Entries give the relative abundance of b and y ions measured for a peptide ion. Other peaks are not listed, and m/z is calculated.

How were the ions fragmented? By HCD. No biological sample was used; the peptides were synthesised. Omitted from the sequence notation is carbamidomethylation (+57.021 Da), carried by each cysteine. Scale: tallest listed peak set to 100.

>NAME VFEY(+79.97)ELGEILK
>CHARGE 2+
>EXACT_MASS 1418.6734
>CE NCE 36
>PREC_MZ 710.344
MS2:
147.113 = 100 <y1>
559.345 = 83 <y5>
260.197 = 74 <y2>
1044.501 = 59 <y8>
247.144 = 45 <b2>
1173.544 = 45 <y9>
373.281 = 41 <y3>
672.429 = 39 <y6>
801.472 = 16 <y7>
376.187 = 13 <b3>
660.810 = 11 <y10++>
502.324 = 9 <y4>

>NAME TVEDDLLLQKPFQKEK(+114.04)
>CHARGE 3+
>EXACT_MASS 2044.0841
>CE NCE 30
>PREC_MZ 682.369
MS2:
922.991 = 100 <y14++>
890.473 = 39 <y6>
201.123 = 38 <b2>
858.470 = 23 <y13++>
686.901 = 15 <y10++>
630.359 = 14 <y9++>
800.956 = 12 <y12++>
1018.568 = 12 <y7>
743.443 = 10 <y11++>
518.293 = 9 <y3>
261.156 = 8 <y1>
1259.711 = 8 <y9>
1146.627 = 5 <y8>
390.198 = 4 <y2>
445.193 = 4 <b4>
509.788 = 4 <y7++>
793.420 = 4 <y5>
972.525 = 4 <y15++>
330.166 = 3 <b3>
445.740 = 3 <y6++>
573.817 = 3 <y8++>
646.352 = 3 <y4>
673.304 = 2 <b6>
1372.795 = 2 <y10>
560.220 = 1 <b5>
786.388 = 1 <b7>

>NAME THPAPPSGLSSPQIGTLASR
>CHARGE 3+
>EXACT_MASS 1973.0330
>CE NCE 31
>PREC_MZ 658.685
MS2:
604.341 = 100 <y6>
942.537 = 92 <y9>
471.772 = 76 <y9++>
717.425 = 56 <y7>
745.363 = 47 <b8>
239.114 = 41 <b2>
784.426 = 31 <y16++>
1116.601 = 27 <y11>
1032.511 = 23 <b11>
407.204 = 21 <b4>
845.484 = 19 <y8>
858.447 = 19 <b9>
1029.569 = 19 <y10>
175.119 = 12 <y1>
945.479 = 12 <b10>
547.320 = 11 <y5>
1257.622 = 7 <b13>
333.188 = 6 <y3>
473.243 = 6 <b10++>
515.288 = 6 <y10++>
373.185 = 5 <b8++>
688.341 = 5 <b7>
714.367 = 4 <b15++>

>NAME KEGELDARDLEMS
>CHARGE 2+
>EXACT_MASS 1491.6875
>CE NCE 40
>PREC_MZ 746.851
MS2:
821.382 = 100 <y7>
1235.557 = 37 <y11>
1364.600 = 19 <y12>
936.409 = 18 <y8>
557.293 = 16 <b5>
1049.493 = 15 <y9>
237.090 = 12 <y2>
258.145 = 12 <b2>
507.746 = 10 <b9++>
628.810 = 7 <b11++>
672.320 = 7 <b6>
750.345 = 6 <y6>
106.050 = 4 <y1>
315.166 = 4 <b3>
444.209 = 4 <b4>
1014.485 = 4 <b9>
1178.536 = 4 <y10>
1256.612 = 4 <b11>
564.288 = 3 <b10++>
743.357 = 1 <b7>
1127.569 = 1 <b10>

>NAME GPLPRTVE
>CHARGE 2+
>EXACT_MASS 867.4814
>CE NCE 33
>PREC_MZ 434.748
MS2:
601.330 = 100 <y5>
155.081 = 43 <b2>
714.414 = 22 <y6>
148.060 = 5 <y1>
268.166 = 3 <b3>
504.278 = 3 <y4>
622.367 = 2 <b6>
721.436 = 2 <b7>

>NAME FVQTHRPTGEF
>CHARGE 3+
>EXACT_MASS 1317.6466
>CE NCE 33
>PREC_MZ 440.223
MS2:
166.086 = 100 <y1>
577.291 = 25 <b10++>
247.144 = 19 <b2>
512.770 = 11 <b9++>
944.458 = 10 <y8>
375.203 = 7 <b3>
586.296 = 7 <y10++>
706.352 = 7 <y6>
843.411 = 7 <y7>
422.209 = 6 <y7++>
769.410 = 5 <b6>
385.209 = 4 <b6++>
472.733 = 4 <y8++>
550.251 = 4 <y5>
484.259 = 3 <b8++>
536.762 = 3 <y9++>
476.250 = 2 <b4>

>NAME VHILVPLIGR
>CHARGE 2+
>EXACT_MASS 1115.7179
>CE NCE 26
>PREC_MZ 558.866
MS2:
880.598 = 100 <y8>
237.135 = 86 <b2>
767.514 = 69 <y7>
555.361 = 50 <y5>
350.219 = 48 <b3>
509.332 = 45 <y9++>
654.430 = 26 <y6>
562.371 = 21 <b5>
463.303 = 18 <b4>
232.140 = 1 <y2>